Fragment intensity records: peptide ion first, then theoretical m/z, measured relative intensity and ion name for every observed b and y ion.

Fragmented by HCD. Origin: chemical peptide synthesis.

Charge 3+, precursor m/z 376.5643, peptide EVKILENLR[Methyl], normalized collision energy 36
- 189.135 = 100% (y1)
- 302.219 = 52% (y2)
- 416.262 = 88% (y3)
- 450.287 = 1% (y7^2)
- 470.297 = 5% (b4)
- 545.304 = 41% (y4)
- 583.381 = 1% (b5)
- 658.388 = 16% (y5)
- 771.472 = 10% (y6)

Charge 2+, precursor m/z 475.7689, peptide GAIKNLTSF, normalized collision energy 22
- 129.066 = 6% (b2)
- 166.086 = 78% (y1)
- 242.150 = 4% (b3)
- 253.118 = 100% (y2)
- 349.713 = 5% (b7^2)
- 354.166 = 10% (y3)
- 411.740 = 16% (y7^2)
- 447.258 = 2% (y8^2)
- 484.288 = 2% (b5)
- 581.293 = 3% (y5)
- 597.372 = 22% (b6)
- 698.420 = 72% (b7)
- 709.388 = 27% (y6)
- 785.452 = 54% (b8)
- 822.472 = 15% (y7)

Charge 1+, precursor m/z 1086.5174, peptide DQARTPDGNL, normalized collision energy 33
- 244.093 = 7% (b2)
- 315.130 = 2% (b3)
- 471.231 = 17% (b4)
- 515.246 = 26% (y5)
- 572.279 = 11% (b5)
- 616.294 = 10% (y6)
- 669.331 = 13% (b6)
- 784.358 = 100% (b7)
- 841.380 = 3% (b8)
- 843.432 = 4% (y8)
- 955.423 = 5% (b9)
- 971.490 = 59% (y9)

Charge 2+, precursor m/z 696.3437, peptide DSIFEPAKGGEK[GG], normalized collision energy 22
- 203.066 = 3% (b2)
- 261.156 = 13% (y1)
- 316.150 = 19% (b3)
- 390.198 = 4% (y2)
- 400.717 = 4% (y7^2)
- 463.219 = 16% (b4)
- 504.241 = 5% (y4)
- 538.772 = 15% (y9^2)
- 592.261 = 22% (b5)
- 595.314 = 10% (y10^2)
- 632.336 = 3% (y5)
- 638.830 = 4% (y11^2)
- 703.373 = 2% (y6)
- 760.351 = 1% (b7)
- 800.426 = 100% (y7)
- 888.446 = 1% (b8)
- 929.469 = 28% (y8)
- 1002.489 = 2% (b10)
- 1076.537 = 35% (y9)
- 1131.532 = 11% (b11)